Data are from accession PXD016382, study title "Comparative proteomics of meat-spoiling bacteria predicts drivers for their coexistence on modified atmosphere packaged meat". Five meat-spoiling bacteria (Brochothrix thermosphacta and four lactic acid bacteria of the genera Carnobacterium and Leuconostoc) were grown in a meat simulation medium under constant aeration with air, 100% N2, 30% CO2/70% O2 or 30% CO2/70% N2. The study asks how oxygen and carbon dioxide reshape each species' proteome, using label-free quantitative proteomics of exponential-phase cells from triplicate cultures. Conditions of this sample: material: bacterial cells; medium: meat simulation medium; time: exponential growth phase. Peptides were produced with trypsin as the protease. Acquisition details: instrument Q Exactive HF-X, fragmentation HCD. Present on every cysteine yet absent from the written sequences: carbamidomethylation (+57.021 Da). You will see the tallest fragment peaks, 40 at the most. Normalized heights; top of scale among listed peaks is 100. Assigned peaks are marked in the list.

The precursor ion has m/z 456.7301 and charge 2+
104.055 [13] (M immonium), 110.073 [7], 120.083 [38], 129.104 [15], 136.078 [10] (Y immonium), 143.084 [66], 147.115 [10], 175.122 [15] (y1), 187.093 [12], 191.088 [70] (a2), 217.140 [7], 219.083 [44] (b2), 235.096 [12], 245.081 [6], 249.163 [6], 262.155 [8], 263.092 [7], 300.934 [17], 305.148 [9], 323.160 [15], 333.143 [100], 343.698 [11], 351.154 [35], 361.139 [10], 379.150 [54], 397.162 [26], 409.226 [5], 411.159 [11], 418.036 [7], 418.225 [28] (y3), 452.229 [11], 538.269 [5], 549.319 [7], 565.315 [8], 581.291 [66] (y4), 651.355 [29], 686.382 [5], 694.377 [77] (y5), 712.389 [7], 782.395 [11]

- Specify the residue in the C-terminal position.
  R, arginine.

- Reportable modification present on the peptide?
  No, there is none to report.

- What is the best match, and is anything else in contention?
  SMLYGWR
Probability correct: 95%
Apparently also in the isolation window: MMLEFSR, 2+, precursor 457.22. Ions: y2 262.155, b2 263.092, y3 409.226, y4 538.269, y5 651.355, y6 782.395